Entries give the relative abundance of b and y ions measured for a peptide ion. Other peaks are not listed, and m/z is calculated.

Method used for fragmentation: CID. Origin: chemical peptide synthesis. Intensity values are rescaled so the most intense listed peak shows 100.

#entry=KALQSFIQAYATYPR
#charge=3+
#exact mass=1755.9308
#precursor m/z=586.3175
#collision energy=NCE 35
mz  height  label
175.119  2  y1
200.139  3  b2
218.121  1  y3(2+)
221.145  1  b4(2+)
268.645  1  y4(2+)
272.172  25  y2
304.164  3  y5(2+)
313.223  6  b3
338.195  2  b6(2+)
385.695  15  y6(2+)
394.737  11  b7(2+)
421.214  13  y7(2+)
435.235  71  y3
441.282  15  b4
458.766  36  b8(2+)
485.243  28  y8(2+)
494.285  72  b9(2+)
528.314  4  b5
536.283  100  y4
541.785  11  y9(2+)
575.816  91  b10(2+)
607.320  82  y5
611.335  43  b11(2+)
615.319  2  y10(2+)
658.835  4  y11(2+)
661.859  85  b12(2+)
675.382  24  b6
722.865  2  y12(2+)
743.390  18  b13(2+)
770.383  51  y6
779.407  3  y13(2+)
788.466  27  b7
791.917  4  b14(2+)
814.925  1  y14(2+)
841.420  23  y7
916.525  15  b8
969.479  6  y8
987.562  27  b9
1082.563  1  y9
1150.625  4  b10
1221.663  1  b11
//

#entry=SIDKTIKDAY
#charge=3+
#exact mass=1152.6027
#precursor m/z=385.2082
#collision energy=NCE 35
mz  height  label
182.081  11  y1
201.123  15  b2
253.118  1  y2
273.150  1  b5(2+)
305.166  1  y5(2+)
316.150  10  b3
329.692  1  b6(2+)
355.690  2  y6(2+)
368.145  2  y3
393.740  1  b7(2+)
419.737  3  y7(2+)
444.245  1  b4
451.253  1  b8(2+)
477.251  100  y8(2+)
486.772  11  b9(2+)
496.240  12  y4
533.793  7  y9(2+)
545.293  1  b5
609.324  2  y5
658.377  1  b6
710.372  2  y6
786.472  1  b7
838.467  1  y7
//

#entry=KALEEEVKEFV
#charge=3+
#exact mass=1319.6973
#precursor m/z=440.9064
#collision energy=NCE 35
mz  height  label
157.115  1  b3(2+)
200.139  1  b2
221.637  1  b4(2+)
265.155  1  y2
286.158  1  b5(2+)
311.184  4  y5(2+)
313.223  2  b3
350.679  5  b6(2+)
375.705  2  y6(2+)
394.197  1  y3
400.213  3  b7(2+)
440.227  1  y7(2+)
442.266  1  b4
464.261  1  b8(2+)
522.292  8  y4
528.782  6  b9(2+)
561.290  1  y9(2+)
571.309  4  b5
596.808  1  y10(2+)
602.316  100  b10(2+)
621.361  8  y5
700.351  5  b6
750.403  2  y6
799.420  2  b7
879.446  1  y7
927.515  1  b8
1056.557  1  b9
//

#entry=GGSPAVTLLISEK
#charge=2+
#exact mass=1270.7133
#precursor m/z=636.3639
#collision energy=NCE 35
mz  height  label
202.082  1  b3
276.155  2  y2
299.135  1  b4
351.723  1  y6(2+)
363.187  24  y3
370.172  3  b5
402.247  1  y7(2+)
469.241  13  b6
476.271  13  y4
487.300  1  y9(2+)
535.826  100  y10(2+)
570.288  55  b7
579.342  15  y11(2+)
589.356  8  y5
607.853  2  y12(2+)
683.372  4  b8
702.440  7  y6
796.456  9  b9
803.487  29  y7
902.556  10  y8
909.540  21  b10
973.593  8  y9
996.572  3  b11
1070.646  7  y10
1125.615  1  b12
1157.678  1  y11
//

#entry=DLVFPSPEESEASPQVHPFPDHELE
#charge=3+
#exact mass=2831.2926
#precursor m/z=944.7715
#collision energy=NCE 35
mz  height  label
328.187  6  b3
370.167  1  y6(2+)
390.187  1  y3
475.255  4  b4
492.227  1  y8(2+)
527.246  1  y4
560.757  1  y9(2+)
572.308  1  b5
610.291  1  y10(2+)
642.273  1  y5
659.340  1  b6
674.320  1  y11(2+)
722.846  1  y12(2+)
739.326  1  y6
756.393  1  b7
766.362  1  y13(2+)
801.881  1  y14(2+)
866.402  1  y15(2+)
885.435  1  b8
886.394  1  y7
909.918  1  y16(2+)
925.434  1  b17(2+)
974.440  1  y17(2+)
983.447  1  y8
1014.478  1  b9
1047.494  1  b19(2+)
1087.487  4  y19(2+)
1101.510  1  b10
1120.506  1  y9
1131.003  4  y20(2+)
1153.534  1  b21(2+)
1179.530  100  y21(2+)
1219.574  1  y10
1222.064  1  b22(2+)
1253.064  37  y22(2+)
1286.585  1  b23(2+)
1301.590  1  b12
1302.598  5  y23(2+)
1343.127  1  b24(2+)
1347.633  1  y11
1388.622  1  b13
1444.686  1  y12
1531.718  1  y13
1602.755  1  y14
1613.733  1  b15
1712.801  1  b16
1818.829  1  y16
//

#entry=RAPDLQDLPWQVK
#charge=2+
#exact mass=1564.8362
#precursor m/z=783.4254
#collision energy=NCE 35
mz  height  label
228.146  2  b2
246.181  3  y2
325.198  1  b3
341.188  1  b6(2+)
374.240  4  y3
398.701  1  b7(2+)
440.225  28  b4
443.245  1  y7(2+)
455.243  2  b8(2+)
503.769  3  b9(2+)
507.274  1  y8(2+)
553.309  6  b5
560.319  6  y4
596.809  6  b10(2+)
621.330  1  y10(2+)
657.372  40  y5
660.838  15  b11(2+)
681.368  8  b6
705.375  2  y12(2+)
710.373  12  b12(2+)
770.456  73  y6
796.395  100  b7
885.483  5  y7
909.479  87  b8
1006.532  3  b9
1013.541  2  y8
1126.625  27  y9
1192.611  15  b10
1241.652  1  y10
1320.670  21  b11
1338.705  2  y11
1409.742  1  y12
1419.738  13  b12
//

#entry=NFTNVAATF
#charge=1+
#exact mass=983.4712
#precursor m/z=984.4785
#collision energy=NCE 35
mz  height  label
338.171  1  y3
363.166  2  b3
409.208  1  y4
477.209  4  b4
508.277  2  y5
576.278  41  b5
622.320  4  y6
647.315  24  b6
718.352  57  b7
723.367  7  y7
819.400  100  b8
870.436  1  y8
//

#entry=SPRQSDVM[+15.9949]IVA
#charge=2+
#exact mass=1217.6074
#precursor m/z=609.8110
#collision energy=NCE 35
mz  height  label
185.092  1  b2
189.123  1  y2
278.646  1  b5(2+)
302.207  1  y3
336.159  1  b6(2+)
341.193  1  b3
449.243  2  y4
459.211  8  b8(2+)
469.252  1  b4
515.753  54  b9(2+)
517.769  1  y9(2+)
548.311  1  y5
556.284  11  b5
565.287  100  b10(2+)
566.295  3  y10(2+)
663.338  1  y6
671.311  1  b6
750.370  1  y7
770.379  3  b7
878.429  1  y8
917.415  5  b8
1030.499  9  b9
1034.530  1  y9
1129.567  1  b10
//

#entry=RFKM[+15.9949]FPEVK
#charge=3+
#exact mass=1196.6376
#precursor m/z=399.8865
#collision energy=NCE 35
mz  height  label
147.113  9  y1
216.640  1  b3(2+)
236.642  4  y4(2+)
246.181  68  y2
290.157  3  b4(2+)
304.177  6  b2
310.176  2  y5(2+)
363.691  14  b5(2+)
375.224  2  y3
383.694  5  y6(2+)
412.218  3  b6(2+)
432.272  21  b3
447.741  1  y7(2+)
472.277  27  y4
476.739  100  b7(2+)
521.276  1  y8(2+)
526.273  26  b8(2+)
579.307  2  b4
619.345  9  y5
726.376  3  b5
766.380  1  y6
894.475  1  y7
952.471  1  b7
//

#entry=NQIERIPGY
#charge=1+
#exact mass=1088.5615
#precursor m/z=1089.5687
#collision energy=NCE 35
mz  height  label
336.155  1  y3
356.193  2  b3
449.239  1  y4
485.235  2  b4
605.341  12  y5
641.337  23  b5
734.383  1  y6
754.421  9  b6
847.467  2  y7
851.473  3  b7
908.495  100  b8
975.526  1  y8
//

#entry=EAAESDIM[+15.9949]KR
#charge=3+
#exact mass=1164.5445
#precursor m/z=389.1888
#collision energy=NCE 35
mz  height  label
152.111  1  y2(2+)
175.119  4  y1
201.087  38  b2
272.124  1  b3
282.170  36  y4(2+)
303.214  2  y2
339.684  27  y5(2+)
383.200  49  y6(2+)
401.167  1  b4
447.721  100  y7(2+)
450.249  5  y3
483.240  60  y8(2+)
488.199  1  b5
518.758  2  y9(2+)
563.333  5  y4
603.226  1  b6
678.360  1  y5
716.310  1  b7
765.392  1  y6
863.345  1  b8
894.435  1  y7
//